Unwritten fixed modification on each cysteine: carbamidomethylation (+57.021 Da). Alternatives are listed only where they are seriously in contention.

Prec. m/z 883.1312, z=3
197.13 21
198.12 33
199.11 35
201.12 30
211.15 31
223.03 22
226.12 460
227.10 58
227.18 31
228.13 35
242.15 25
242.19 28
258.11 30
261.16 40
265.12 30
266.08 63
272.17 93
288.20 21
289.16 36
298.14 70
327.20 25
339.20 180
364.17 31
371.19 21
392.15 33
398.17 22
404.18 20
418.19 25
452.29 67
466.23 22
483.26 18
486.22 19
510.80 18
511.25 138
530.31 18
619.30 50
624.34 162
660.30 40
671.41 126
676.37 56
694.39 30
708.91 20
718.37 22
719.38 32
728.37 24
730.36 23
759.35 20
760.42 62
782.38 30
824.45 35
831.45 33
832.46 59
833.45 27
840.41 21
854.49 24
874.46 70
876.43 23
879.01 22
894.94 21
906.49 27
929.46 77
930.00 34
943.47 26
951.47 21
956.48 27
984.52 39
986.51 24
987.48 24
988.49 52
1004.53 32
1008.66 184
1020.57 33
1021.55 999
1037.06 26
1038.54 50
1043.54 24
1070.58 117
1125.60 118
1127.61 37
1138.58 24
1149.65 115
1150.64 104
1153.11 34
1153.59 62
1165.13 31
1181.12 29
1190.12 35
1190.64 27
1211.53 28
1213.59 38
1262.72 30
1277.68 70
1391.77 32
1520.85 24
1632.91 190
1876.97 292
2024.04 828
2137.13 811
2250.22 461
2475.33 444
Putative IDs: {"GDPQLLFEDIQELKPTFFASVPR": "99%"}
PTMs: none; Elemental formula: C123H187N29O36; Theoretical neutral mass: 2646.3694 Da; Precursor error: +0.9 ppm; Explained intensity: 69%; Cleavages seen: 12 of 22; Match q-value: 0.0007; From protein: Long-chain-fatty-acid--CoA ligase (NEMVEDRAFT_v1g162278, A7RSR3); Protein positions: 312-334; Organism: Nematostella vectensis; Measured neutral mass: 2646.372 Da
Explained peaks:
internal-VP	197.13
internal-PQ-CO	198.12
internal-PT	199.11
internal-PQ	226.12
internal-LL	227.18
internal-QL	242.15
internal-LK	242.19
internal-QE	258.11
internal-LF	261.16
y2	272.17
internal-KPT	327.20
internal-PQL	339.20
internal-IQE	371.19
internal-FED	392.15
b4	398.17
internal-PQLL	452.29
a5	483.26
internal-EDIQ	486.22
b5	511.25
b6	624.34
y6	676.37
y13++	760.42
y8-H2O	906.49
b17++	986.51
y9	1021.55
y19++	1125.60
y20-NH3++	1181.12
y11	1262.72
y12	1391.77
y14	1632.91
y16	1876.97
y17	2024.04
y18	2137.13
y19	2250.22
y21	2475.33

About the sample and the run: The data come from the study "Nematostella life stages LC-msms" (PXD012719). Sample: Nematostella vectensis. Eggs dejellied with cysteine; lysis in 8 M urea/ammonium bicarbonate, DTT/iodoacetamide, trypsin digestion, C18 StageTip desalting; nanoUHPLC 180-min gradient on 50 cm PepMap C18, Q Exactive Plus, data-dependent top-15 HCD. The digesting enzyme was trypsin. Fragment m/z values are singly charged equivalents where a charge could be assigned, and as recorded otherwise.